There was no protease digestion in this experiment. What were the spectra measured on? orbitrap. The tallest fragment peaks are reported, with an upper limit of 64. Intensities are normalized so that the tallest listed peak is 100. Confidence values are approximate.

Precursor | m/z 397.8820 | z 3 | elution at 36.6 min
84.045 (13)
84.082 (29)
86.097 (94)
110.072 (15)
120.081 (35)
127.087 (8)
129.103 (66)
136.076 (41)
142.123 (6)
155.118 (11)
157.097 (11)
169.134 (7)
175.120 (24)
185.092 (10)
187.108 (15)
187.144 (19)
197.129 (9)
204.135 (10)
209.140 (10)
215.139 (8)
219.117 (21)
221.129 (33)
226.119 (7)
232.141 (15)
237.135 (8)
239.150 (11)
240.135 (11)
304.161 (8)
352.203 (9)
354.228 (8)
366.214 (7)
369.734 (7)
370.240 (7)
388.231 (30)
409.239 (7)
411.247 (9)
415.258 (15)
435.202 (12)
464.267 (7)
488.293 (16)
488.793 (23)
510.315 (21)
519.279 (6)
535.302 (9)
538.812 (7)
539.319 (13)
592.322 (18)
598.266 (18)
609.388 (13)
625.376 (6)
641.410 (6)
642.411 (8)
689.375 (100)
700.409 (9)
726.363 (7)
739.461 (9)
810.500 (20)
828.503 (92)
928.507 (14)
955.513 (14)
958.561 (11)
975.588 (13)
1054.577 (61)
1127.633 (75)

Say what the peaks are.
* 175.120 = y1
* 232.141 = y2
* 388.231 = y4
* 535.302 = y5
* 592.322 = y6
* 689.375 = y7
* 409.239 = y8²⁺
* 928.507 = y9-NH3
* 219.117 = a2
* 84.045 = immonium Q-NH3
* 84.082 = immonium K-NH3
* 120.081 = immonium F

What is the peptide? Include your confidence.
#1 M[+15.9949]VQKPGFGVGR [very strong]

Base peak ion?
It is y7 at m/z 689.375: the last 7 residues (PGFGVGR), charge 1+.

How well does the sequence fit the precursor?
Theoretical m/z 397.8816; mass error +1.0 ppm.